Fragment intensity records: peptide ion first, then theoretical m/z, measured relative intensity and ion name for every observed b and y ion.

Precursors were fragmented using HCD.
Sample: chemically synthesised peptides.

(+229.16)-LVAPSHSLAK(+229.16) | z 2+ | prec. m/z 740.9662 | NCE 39
343.2543 <100> b1
376.2757 <51> y1
392.7476 <6> y5^2
417.7554 <3> b6^2
442.3227 <96> b2
447.3128 <39> y2
461.2714 <4> b7^2
484.7899 <6> y7^2
513.3598 <80> b3
520.3085 <5> y8^2
560.3969 <24> y3
610.4125 <2> b4
647.4290 <42> y4
697.4446 <13> b5
784.4879 <18> y5
834.5035 <9> b6
871.5199 <9> y6
921.5355 <8> b7
968.5726 <63> y7
1034.6196 <5> b8
1039.6097 <25> y8
1105.6567 <5> b9
1138.6782 <12> y9

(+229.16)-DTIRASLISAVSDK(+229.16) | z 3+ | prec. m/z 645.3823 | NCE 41
345.1971 <16> b1
358.2186 <14> b4^2
376.2757 <100> y1
393.7372 <2> b5^2
418.2398 <2> y6^2
437.2532 <12> b6^2
446.2448 <11> b2
491.3027 <19> y2
493.7953 <17> b7^2
550.3373 <15> b8^2
559.3289 <12> b3
578.3347 <60> y3
593.8533 <28> b9^2
629.3718 <31> b10^2
677.4031 <20> y4
678.9061 <11> b11^2
715.4300 <3> b4
722.4221 <4> b12^2
748.4402 <13> y5
779.9355 <16> b13^2
795.4749 <12> y13^2
835.4723 <27> y6
873.4991 <3> b6
948.5563 <6> y7
986.5832 <5> b7
1219.7096 <3> y10
1257.7365 <4> b10

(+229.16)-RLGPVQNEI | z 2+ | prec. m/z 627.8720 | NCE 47
132.1019 <26> y1
261.1445 <2> y2
327.2184 <86> b4^2
375.1874 <4> y3
376.7527 <43> b5^2
386.2713 <64> b1
440.7820 <100> b6^2
497.8034 <49> b7^2
499.3554 <8> b2
556.3768 <21> b3
562.3247 <5> b8^2
653.4296 <33> b4
752.4980 <51> b5
880.5566 <21> b6
994.5995 <8> b7

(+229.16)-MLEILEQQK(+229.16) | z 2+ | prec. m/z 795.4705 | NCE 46
361.2107 <89> b1
376.2757 <22> y1
474.2948 <47> b2
504.3343 <11> y2
603.3373 <100> b3
615.3688 <6> y8^2
632.3929 <6> y3
716.4214 <23> b4
761.4355 <4> y4
829.5055 <8> b5
874.5195 <2> y5
958.5481 <4> b6

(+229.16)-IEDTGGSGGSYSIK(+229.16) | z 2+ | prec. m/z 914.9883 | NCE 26
376.2757 <67> y1
587.3238 <100> b3
883.5087 <100> y6
1242.6527 <67> y11

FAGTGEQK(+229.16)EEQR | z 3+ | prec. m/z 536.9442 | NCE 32
175.1190 <4> y1
219.1128 <14> b2
276.1343 <3> b3
303.1775 <5> y2
432.2201 <2> y3
459.7639 <5> y5^2
523.7932 <6> y6^2
561.2627 <3> y4
588.3145 <3> y7^2
616.8253 <25> y8^2
667.3491 <10> y9^2
695.8598 <100> y10^2
731.3784 <36> y11^2

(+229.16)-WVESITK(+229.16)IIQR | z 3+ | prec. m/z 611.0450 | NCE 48
175.1190 <100> y1
303.1775 <19> y2
416.2495 <76> b1
443.8054 <3> y5^2
494.3293 <4> y6^2
515.3179 <32> b2
529.3456 <11> y4
550.8713 <2> y7^2
594.3873 <6> y8^2
644.3605 <36> b3
651.8947 <25> b7^2
658.9086 <5> y9^2
708.4368 <12> b8^2
731.3926 <31> b4
844.4766 <9> b5
886.6036 <4> y5
945.5243 <6> b6
987.6512 <7> y6
1100.7354 <2> y7
1187.7673 <7> y8
1316.8099 <4> y9
1415.8662 <3> b8